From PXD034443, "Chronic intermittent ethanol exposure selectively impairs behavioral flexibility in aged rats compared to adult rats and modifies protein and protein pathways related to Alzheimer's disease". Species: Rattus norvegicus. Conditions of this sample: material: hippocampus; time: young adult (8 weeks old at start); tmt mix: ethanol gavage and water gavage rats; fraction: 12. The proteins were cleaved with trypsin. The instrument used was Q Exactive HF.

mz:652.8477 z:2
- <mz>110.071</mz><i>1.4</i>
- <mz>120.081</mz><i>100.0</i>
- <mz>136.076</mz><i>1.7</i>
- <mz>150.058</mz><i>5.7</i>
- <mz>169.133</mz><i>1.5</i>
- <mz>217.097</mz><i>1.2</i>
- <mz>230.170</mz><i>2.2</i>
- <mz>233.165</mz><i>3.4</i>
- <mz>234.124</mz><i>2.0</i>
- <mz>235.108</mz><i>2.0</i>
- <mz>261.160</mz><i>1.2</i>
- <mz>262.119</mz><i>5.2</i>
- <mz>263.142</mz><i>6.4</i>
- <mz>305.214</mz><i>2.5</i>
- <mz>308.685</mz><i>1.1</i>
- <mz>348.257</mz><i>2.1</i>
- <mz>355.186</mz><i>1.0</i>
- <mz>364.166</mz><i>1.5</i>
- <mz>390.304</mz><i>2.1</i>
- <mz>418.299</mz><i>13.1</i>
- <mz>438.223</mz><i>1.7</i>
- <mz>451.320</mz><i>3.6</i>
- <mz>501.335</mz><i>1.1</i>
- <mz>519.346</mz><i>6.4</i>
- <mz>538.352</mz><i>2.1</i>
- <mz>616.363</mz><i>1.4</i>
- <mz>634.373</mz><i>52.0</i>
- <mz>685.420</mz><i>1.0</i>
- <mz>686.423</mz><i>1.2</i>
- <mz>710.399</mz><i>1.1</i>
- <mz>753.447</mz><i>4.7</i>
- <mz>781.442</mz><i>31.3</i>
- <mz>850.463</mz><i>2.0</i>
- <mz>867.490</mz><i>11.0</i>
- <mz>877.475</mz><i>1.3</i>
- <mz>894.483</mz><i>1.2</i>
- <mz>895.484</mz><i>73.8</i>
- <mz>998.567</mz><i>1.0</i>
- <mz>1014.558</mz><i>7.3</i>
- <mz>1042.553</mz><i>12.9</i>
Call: (tmtpro)-LTDFNFLM
Assignment confidence: 99%
Mods: a TMTpro tag on the N-terminus; Formula: C55[13C]7H94N10[15N]2O16S; Theoretical neutral mass: 1303.6807 Da; Precursor error: +0.1 ppm; Intensity explained: 92%; Cleavages seen: 7 of 7; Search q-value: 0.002; Neutral mass: 1303.681 Da; Stretches of unproven order: none
Explained peaks:
120.081 imm(F)
150.058 y1
233.165 FL-CO internal
234.124 FN-CO internal
261.160 FL internal
262.119 FN internal
263.142 y2
305.214 whole tag
390.304 a1
418.299 b1
501.335 b2-H2O
519.346 b2
616.363 b3-H2O
634.373 b3
753.447 a4
781.442 b4
867.490 a5
877.475 b5-H2O
895.484 b5
1014.558 a6
1042.553 b6